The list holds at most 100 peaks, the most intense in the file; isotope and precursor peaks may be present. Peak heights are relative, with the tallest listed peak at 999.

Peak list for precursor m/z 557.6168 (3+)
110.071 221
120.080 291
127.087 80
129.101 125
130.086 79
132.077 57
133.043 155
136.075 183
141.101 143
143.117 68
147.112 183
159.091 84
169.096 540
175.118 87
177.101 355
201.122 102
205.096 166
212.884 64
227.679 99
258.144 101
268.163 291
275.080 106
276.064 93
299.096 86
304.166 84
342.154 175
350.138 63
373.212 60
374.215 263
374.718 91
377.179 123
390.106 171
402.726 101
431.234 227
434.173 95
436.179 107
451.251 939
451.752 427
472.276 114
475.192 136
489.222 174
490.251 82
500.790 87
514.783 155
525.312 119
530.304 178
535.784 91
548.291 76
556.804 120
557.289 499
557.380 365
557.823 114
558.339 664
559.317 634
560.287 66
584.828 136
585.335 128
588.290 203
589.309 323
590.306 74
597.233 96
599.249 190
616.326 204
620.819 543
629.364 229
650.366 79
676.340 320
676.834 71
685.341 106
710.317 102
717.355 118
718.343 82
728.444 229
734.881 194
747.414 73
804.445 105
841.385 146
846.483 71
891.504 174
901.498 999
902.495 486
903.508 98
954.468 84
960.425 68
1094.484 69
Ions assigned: y1 +R (175.118), y6 (650.366), y7 +P (747.414), y7++ (374.215), y8 +G (804.445), y8++ (402.726), y9 +P (901.498), y9++ (451.251), y10++ +V (500.790), y12++ +PA (584.828), b3 +GGC(cam) (275.080), b4 +D (390.106), internal-PAV (268.163), imm(H) (110.071), imm(C(cam)) (133.043), y7++ isotope (374.718), y9++ isotope (451.752), y12++ isotope (585.335), y9 isotope (902.495)
Rank 1: GGC(cam)DLPAVPGPPHGLAR [99%]
Modified residues: carbamidomethylation on C3 | Calculated monoisotopic mass: 1669.8359 Da | Share of listed intensity explained: 31% | Bonds covered: 9 of 16 | From protein: B-cell lymphoma 3 protein (BCL3, P20749) | Protein positions: 62-78 | Precursor neutral mass: 1669.829 Da

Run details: This sample is of Homo sapiens origin. Cleaved with trypsin. Which instrument and fragmentation? Orbitrap Exploris 480 and HCD.